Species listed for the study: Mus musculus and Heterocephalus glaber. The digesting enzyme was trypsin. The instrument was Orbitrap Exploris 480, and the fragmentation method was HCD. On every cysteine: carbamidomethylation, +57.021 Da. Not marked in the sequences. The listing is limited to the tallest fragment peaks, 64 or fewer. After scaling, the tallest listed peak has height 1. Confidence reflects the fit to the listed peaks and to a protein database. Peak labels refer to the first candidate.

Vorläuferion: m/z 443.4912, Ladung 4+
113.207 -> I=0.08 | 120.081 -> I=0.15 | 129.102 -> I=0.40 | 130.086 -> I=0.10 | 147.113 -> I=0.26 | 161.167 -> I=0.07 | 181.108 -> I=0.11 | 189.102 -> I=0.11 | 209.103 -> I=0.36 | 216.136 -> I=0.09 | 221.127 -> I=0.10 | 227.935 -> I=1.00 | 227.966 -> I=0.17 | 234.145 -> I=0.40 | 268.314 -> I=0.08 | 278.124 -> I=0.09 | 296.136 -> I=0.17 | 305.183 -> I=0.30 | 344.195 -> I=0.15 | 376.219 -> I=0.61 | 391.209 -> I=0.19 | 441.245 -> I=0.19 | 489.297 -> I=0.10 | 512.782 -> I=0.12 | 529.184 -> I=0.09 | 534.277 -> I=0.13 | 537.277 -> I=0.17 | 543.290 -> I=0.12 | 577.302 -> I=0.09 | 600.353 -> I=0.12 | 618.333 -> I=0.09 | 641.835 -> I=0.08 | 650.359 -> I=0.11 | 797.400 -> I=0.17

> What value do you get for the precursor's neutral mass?
1769.936 Da. Working: subtract the proton mass 1.00728 from the m/z, then multiply by 4.

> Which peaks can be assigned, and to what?
129.102 -> y1-H2O; 130.086 -> y1-NH3; 147.113 -> y1; 181.108 -> a2; 209.103 -> b2; 216.136 -> y2-H2O; 234.145 -> y2; 278.124 -> b3-H2O; 296.136 -> b3; 305.183 -> y3; 376.219 -> y4; 391.209 -> b4-H2O; 489.297 -> y5; 512.782 -> b9 2+; 537.277 -> b5; 577.302 -> b10 2+; 618.333 -> y6; 641.835 -> b11 2+; 650.359 -> b6; 797.400 -> b7

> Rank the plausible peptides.
AHSIQIM(ox)KVEEIAASK [0.99]

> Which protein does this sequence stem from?
Large ribosomal subunit protein eL20 (RPL18A, A0A0P6JCV6, Heterocephalus glaber), residues 157 to 172.

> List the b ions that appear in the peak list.
b2, b3, b5, b6, b7, b9, b10 and b11.

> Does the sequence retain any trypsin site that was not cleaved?
Missed sites: 1, after K8.